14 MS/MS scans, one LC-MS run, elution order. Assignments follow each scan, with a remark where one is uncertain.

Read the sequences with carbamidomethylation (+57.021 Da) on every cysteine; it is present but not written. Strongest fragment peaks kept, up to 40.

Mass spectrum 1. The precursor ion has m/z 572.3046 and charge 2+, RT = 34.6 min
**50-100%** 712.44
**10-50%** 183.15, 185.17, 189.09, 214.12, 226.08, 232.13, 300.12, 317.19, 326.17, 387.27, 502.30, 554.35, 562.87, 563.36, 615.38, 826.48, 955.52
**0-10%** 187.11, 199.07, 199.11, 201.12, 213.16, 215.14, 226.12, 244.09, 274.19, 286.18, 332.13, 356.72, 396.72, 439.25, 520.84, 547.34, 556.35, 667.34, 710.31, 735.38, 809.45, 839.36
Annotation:
185.17: internal LV-CO
189.09: b2
213.16: internal LV
226.08: internal EN-H2O
244.09: internal EN
274.19: y2
300.12: b3-H2O
326.17: internal PID
356.72: y6^2
387.27: y3
439.25: internal PIDL
502.30: y4
615.38: y5
712.44: y6
809.45: y7-NH3
826.48: y7
955.52: y8
Best hit: TSENPIDLVR, 99%
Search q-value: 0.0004; Specificity: one end was not made by the enzyme; Residues whose order the peaks leave open: T1-S2, V9-R10

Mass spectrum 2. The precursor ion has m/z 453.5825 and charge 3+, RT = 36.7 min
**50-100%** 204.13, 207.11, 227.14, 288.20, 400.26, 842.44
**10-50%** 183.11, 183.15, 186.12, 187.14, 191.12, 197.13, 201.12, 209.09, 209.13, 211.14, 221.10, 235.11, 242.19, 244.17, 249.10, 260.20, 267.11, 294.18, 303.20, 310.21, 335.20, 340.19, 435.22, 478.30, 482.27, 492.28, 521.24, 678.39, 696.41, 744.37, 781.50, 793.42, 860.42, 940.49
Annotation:
186.12: y2-H2O
204.13: y2
227.14: a2
303.20: y3
340.19: internal PIE
400.26: y4
521.24: b4
860.42: b7
Best hit: [+26.0157]-DLEHPIEVPVGK, 35% / other, 65%

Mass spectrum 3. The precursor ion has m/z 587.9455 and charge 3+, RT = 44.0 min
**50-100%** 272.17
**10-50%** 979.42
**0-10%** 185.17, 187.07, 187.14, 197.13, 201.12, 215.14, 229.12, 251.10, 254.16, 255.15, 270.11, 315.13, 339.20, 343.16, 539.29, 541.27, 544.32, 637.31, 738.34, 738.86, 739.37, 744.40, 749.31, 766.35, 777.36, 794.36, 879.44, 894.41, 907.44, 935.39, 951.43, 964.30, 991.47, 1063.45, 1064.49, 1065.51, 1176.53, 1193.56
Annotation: none made
Best hit: no peptide assigned

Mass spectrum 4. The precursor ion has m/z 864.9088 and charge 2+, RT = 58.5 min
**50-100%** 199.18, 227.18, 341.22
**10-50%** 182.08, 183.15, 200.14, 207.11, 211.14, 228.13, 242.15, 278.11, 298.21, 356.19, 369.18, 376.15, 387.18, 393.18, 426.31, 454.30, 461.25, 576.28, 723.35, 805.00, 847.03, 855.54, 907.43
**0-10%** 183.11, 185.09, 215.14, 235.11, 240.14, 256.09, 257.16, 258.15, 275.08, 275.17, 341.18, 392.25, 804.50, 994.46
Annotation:
199.18: a2
227.18: b2
257.16: y2-H2O
258.15: y2-NH3
275.17: y2
298.21: b3
461.25: y3
576.28: y4
723.35: y5
907.43: y7
994.46: y8
Best hit: LLAYNCSPSFN[+0.9840]WQK, 99%
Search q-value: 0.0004; Residues whose order the peaks leave open: Y4-C6, P8-S9, Q13-K14

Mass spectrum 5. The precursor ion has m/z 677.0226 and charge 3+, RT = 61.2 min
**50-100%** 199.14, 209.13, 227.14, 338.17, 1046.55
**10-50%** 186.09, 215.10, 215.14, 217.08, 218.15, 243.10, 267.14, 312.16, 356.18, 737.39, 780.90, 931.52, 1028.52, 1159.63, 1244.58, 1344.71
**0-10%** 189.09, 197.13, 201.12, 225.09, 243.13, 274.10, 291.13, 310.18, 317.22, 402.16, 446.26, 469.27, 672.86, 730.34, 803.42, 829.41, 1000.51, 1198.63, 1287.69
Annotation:
186.09: internal GQ
189.09: internal SE-CO
197.13: internal TL-H2O
199.14: a2
201.12: y2-NH3
209.13: b2-H2O
215.14: internal TL
217.08: internal SE
218.15: y2
227.14: b2
243.13: internal EL
274.10: internal SEG
317.22: y3
338.17: b3-H2O
356.18: b3
402.16: internal SEGQ
446.26: y4
469.27: b4
672.86: y12^2
737.39: y13^2
780.90: y14^2
931.52: y8
1046.55: y9
1159.63: y10
1287.69: y11
1344.71: y12
Best hit: [+26.0157]-ISELSEGQIDTLRDEVAK, 90%
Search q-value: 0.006; Residues whose order the peaks leave open: I1-S2, T11-D14, A17-K18

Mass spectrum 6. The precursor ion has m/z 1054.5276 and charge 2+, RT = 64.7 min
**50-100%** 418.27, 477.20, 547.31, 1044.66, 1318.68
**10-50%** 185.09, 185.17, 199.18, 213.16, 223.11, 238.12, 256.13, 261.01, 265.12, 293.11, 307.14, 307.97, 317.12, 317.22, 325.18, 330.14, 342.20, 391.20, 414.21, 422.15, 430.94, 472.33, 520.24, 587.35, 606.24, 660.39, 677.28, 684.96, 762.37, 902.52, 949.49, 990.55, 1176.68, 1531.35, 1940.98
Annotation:
238.12: b3-H2O
256.13: b3
317.22: y3
330.14: internal NSQ
418.27: y4
422.15: internal YEE
477.20: internal PSYE
547.31: y5
606.24: internal PSYEE
660.39: y6
677.28: b6
902.52: y8
1318.68: y12
Best hit: APSYEELSNSQELLETGIK, 90%
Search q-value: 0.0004; Specificity: one end was not made by the enzyme; Residues whose order the peaks leave open: A1-S3, Y4-E6, S8-Q11, E12-L13, G17-K19

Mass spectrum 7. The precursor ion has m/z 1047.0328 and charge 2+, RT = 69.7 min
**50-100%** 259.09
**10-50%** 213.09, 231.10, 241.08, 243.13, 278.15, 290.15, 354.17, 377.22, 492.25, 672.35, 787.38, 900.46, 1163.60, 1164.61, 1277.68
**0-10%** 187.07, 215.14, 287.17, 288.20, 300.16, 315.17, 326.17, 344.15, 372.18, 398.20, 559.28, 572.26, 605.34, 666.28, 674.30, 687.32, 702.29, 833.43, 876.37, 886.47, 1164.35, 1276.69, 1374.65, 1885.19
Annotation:
187.07: internal EG
215.14: internal EI-CO
231.10: a2
241.08: b2-H2O
243.13: internal EI
259.09: b2
278.15: y2
300.16: internal IEG
315.17: internal GSGI
344.15: internal DDI
354.17: b3-H2O
372.18: b3
377.22: y3
492.25: y4
605.34: y5
674.30: a7
687.32: b13^2
702.29: b7
1163.60: y10
1164.61: y10 13C
1276.69: y11
1277.68: y11 13C
Best hit: EEIEGSGILSKDDIIDVMK with an M+2 precursor, 99%
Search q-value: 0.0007; Residues whose order the peaks leave open: E4-G7, S10-D13, M18-K19

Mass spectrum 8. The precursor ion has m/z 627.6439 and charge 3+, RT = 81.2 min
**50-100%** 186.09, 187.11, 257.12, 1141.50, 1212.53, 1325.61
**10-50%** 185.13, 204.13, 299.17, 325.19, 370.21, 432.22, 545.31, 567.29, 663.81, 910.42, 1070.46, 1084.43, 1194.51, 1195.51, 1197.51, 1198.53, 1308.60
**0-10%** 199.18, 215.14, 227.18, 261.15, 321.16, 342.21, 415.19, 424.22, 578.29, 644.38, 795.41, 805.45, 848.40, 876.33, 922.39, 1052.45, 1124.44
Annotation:
185.13: internal AI
186.09: internal AN
187.11: b2
199.18: internal II-CO
204.13: y2
227.18: internal II
257.12: internal ANA
299.17: internal NAI
370.21: internal ANAI
415.19: y4-NH3
432.22: y4
545.31: y5
644.38: y6
795.41: y7
910.42: y8
1052.45: y9-H2O
1070.46: y9
1124.44: y10-NH3
1141.50: y10
1194.51: y11-H2O
1195.51: y11-NH3
1212.53: y11
1308.60: y12-NH3
1325.61: y12
Best hit: SVANAIIAACDEVLNNGK + a sodium ion in place of a proton (+21.982 Da) (site open), 90%

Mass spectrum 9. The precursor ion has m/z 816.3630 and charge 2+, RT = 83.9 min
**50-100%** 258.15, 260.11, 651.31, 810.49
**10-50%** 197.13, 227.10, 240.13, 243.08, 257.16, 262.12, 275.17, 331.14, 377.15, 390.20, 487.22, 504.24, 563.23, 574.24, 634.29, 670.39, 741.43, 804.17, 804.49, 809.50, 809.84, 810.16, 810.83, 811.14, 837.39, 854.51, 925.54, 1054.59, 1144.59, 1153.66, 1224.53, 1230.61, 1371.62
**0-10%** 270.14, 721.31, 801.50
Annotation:
243.08: b2-NH3
257.16: y2-H2O
258.15: y2-NH3
260.11: b2
262.12: internal FN
275.17: y2
331.14: internal SGW
377.15: internal FND
390.20: y3
487.22: y4-NH3
504.24: y4
563.23: internal WFND
634.29: y5-NH3
651.31: y5
837.39: y6
1224.53: y10
1371.62: y11
Best hit: MQFGSGWWFNDQK with an M+1 precursor, 99%
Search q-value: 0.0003; Residues whose order the peaks leave open: M1-Q2, G4-W7, Q12-K13

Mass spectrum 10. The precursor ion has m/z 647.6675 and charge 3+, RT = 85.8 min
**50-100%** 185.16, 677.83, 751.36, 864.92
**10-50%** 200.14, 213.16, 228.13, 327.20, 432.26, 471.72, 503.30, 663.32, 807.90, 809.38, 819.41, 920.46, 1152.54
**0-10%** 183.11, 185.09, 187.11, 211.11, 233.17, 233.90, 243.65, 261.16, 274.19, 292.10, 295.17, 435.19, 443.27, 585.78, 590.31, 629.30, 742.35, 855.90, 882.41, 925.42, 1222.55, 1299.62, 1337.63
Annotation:
185.09: internal PS
185.16: a2
187.11: internal SV
200.14: internal LN-CO
213.16: b2
228.13: internal LN
233.17: internal IF-CO
261.16: internal IF
274.19: y2
327.20: b3
432.26: y4
435.19: internal PSID[+21.9819]
503.30: y5
585.78: y11^2
629.30: y12^2
663.32: y6
677.83: y13^2
742.35: y14-H2O^2
751.36: y14^2
807.90: y15^2
819.41: y8
864.92: y16^2
920.46: y9
1152.54: y11-H2O
1337.63: y13-NH3
Best hit: VLNIFPSIDTGVCAASVR plus a sodium ion in place of a proton (+21.982 Da), site not determined, 90%

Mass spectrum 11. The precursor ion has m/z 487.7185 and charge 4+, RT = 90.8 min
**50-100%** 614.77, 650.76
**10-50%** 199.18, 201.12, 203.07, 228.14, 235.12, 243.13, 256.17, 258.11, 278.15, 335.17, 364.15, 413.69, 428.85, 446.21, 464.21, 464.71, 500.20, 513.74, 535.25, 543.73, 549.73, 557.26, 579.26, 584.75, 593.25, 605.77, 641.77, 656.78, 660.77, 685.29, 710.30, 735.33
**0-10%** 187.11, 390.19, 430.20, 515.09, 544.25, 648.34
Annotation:
203.07: b2
228.14: internal VGA
258.11: internal AEG
278.15: y2
335.17: y3
430.20: b5
446.21: y4-H2O
464.21: y4
535.25: y5
648.34: y6
660.77: y12^2
710.30: y13^2
Best hit: DSVGAVVMGPYADLAEGMK plus a calcium ion in place of two protons (+37.947 Da), site not determined, 90%

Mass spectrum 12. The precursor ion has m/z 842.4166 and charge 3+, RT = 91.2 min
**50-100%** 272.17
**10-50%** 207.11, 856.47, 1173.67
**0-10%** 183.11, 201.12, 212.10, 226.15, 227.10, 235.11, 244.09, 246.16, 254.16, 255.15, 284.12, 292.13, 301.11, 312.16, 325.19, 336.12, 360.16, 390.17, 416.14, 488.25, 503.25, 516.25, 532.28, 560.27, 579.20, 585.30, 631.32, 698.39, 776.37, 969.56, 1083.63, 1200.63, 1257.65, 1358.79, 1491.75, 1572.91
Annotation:
183.11: internal LS-H2O
201.12: internal LS
207.11: a2
226.15: internal PK
227.10: internal PE
235.11: b2
244.09: internal DQ
254.16: y2-H2O
255.15: y2-NH3
272.17: y2
284.12: internal GPE
292.13: b3
301.11: internal GDQ
336.12: internal YGD
360.16: internal PFD
390.17: internal PEY
416.14: internal GDQD
488.25: internal KPFD
503.25: internal PEYI
585.30: internal PKPFD
631.32: y5
856.47: y7
969.56: y8
Best hit: AYGDQDLSFGPEYIIPKPFDPR, 90%
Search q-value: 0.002; Specificity: one end was not made by the enzyme; Residues whose order the peaks leave open: A1-Y2, D4-I14, P16-K17, P18-D20, P21-R22

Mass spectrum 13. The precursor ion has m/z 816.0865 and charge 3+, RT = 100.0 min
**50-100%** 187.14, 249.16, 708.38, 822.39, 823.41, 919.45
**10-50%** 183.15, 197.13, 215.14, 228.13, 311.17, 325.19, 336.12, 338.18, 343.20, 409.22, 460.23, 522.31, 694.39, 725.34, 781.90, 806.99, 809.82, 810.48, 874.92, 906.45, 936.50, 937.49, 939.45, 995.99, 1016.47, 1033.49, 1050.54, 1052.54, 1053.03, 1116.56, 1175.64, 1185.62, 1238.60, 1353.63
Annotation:
187.14: a2
197.13: b2-H2O
215.14: b2
228.13: internal IN
325.19: b3-H2O
343.20: b3
460.23: y8^2
725.34: y6
822.39: y7
874.92: y16^2
906.45: b8
919.45: y8
939.45: y17^2
995.99: y18^2
1016.47: y9-NH3
1033.49: y9
1116.56: y20^2
1185.62: b11-H2O
Best hit: TIQLLEGELPSPINPPSGCVFR, carrying a sodium ion in place of a proton (+21.982 Da) at an undetermined site, 40% / other, 60%

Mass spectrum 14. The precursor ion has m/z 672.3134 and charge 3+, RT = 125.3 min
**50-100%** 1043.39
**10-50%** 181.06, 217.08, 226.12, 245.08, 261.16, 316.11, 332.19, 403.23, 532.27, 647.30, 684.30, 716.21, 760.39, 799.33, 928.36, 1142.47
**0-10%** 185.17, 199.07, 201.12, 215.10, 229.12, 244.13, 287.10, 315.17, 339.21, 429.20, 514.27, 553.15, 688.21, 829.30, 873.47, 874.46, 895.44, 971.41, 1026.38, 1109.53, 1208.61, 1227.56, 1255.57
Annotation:
201.12: internal LD-CO
215.10: internal VD
217.08: a2
229.12: internal LD
244.13: y2-NH3
245.08: b2
261.16: y2
315.17: y3-NH3
316.11: internal DEA
332.19: y3
403.23: y4
429.20: internal LDEA
514.27: y5-H2O
532.27: y5
553.15: b5
647.30: y6
716.21: b6
760.39: y7
829.30: b7
873.47: y8
928.36: b8
1026.38: b9-NH3
1043.39: b9
1142.47: b10
Best hit: DEDGNYLVDVILDEAANK with a sodium ion in place of a proton (+21.982 Da) (unlocalised), 90%

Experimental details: The sample: organism: Escherichia coli prey with Bdellovibrio bacteriovorus predator; strain: B. bacteriovorus HD100 Δbd0875 on E. coli S17-1; material: empty bdelloplasts enriched by Percoll gradient; genotype: predator deletion of bd0875 (MIDAS adhesin). Cleavage enzyme: trypsin. Which instrument and fragmentation? Q Exactive and HCD.